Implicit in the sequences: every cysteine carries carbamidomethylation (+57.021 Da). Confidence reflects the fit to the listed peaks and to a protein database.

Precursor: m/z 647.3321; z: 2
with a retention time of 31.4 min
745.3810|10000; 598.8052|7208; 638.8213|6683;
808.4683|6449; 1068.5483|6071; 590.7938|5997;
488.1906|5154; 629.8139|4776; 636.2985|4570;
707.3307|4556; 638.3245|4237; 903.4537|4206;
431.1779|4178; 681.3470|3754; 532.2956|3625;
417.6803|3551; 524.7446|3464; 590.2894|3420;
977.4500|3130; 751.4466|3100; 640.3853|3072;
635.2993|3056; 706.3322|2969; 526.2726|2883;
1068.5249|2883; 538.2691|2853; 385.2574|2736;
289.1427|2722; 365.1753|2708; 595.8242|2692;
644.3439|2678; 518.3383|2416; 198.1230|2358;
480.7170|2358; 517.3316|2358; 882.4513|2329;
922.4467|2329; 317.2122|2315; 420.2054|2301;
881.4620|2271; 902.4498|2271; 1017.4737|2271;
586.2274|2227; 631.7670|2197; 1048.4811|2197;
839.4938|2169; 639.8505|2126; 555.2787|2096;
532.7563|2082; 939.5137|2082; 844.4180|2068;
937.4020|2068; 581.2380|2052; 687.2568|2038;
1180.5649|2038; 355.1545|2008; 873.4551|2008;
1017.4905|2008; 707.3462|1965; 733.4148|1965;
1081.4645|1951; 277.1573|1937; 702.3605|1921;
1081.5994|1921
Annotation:
198.1230  a2
317.2122  y3
355.1545  b3
431.1779  b8-17(2+)
480.7170  b9-17(2+)
517.3316  y5
524.7446  b10(2+)
526.2726  y10-17(2+)
590.2894  y11-17(2+)
598.8052  y11(2+)
638.3245  prec-18(2+)
638.8213  prec-17(2+)
751.4466  y7
808.4683  y8
939.5137  y9
977.4500  b9
1048.4811  b10
1068.5483  y10
Ranked matches:
* PQEMGPHTVAVK | 0.99
Modified residues: none
Formula: C56H92N16O17S
Bond coverage: 8 of 11
Protein: Filamin-C (FLNC, Q14315)
Precursor neutral mass: 1292.650 Da
Termini: one end was not made by the enzyme

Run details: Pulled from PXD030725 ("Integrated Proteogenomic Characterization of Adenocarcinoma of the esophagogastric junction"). The analysed material came from Homo sapiens. Conditions of this sample: material: esophagogastric junction tissue. Protease for the digest: trypsin. Which instrument? autoflex.